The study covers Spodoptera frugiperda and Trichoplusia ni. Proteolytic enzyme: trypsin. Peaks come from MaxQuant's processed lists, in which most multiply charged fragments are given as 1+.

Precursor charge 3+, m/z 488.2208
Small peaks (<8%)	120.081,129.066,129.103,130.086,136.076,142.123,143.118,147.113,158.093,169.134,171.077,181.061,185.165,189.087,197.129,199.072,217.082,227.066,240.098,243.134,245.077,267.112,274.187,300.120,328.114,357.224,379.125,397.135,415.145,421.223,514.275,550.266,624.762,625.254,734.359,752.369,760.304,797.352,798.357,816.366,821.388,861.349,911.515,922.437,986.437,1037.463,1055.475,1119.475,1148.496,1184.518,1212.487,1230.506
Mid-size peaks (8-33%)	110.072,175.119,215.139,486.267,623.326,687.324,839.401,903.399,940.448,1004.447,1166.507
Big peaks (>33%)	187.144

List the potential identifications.
TLEDTSEHEM[Oxidation]VR (secure, 99%)

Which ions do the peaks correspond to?
imm H 110.072; y1-NH3 158.093; int TS-H2O 171.077; y1 175.119; a2 187.144; int TS 189.087; b2-H2O 197.129; int DT-H2O 199.072; b2 215.139; int DT 217.082; int ED-H2O 227.066; int LE 243.134; int ED 245.077; y2 274.187; y3-CH4SO 357.224; y3 421.223; y4-CH4SO 486.267; y4 550.266; y5-CH4SO 623.326; y10^2 624.762; y5 687.324; y6-CH4SO 752.369; y6-H2O 798.357; y6 816.366; y7-CH4SO 839.401; y7 903.399; y8-CH4SO 940.448; y8-H2O 986.437; y8 1004.447; y9-CH4SO 1055.475; y9 1119.475; y10-CH4SO 1184.518; y10-H2O 1230.506

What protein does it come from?
Deoxyhypusine hydroxylase (LOC118264656, A0A9R0EGP7, Spodoptera frugiperda), residues 233 to 244; number of other genes with the same peptide: 2.

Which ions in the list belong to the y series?
y1, y2, y3, y4, y5, y6, y7, y8, y9 and y10.

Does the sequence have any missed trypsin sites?
There are none.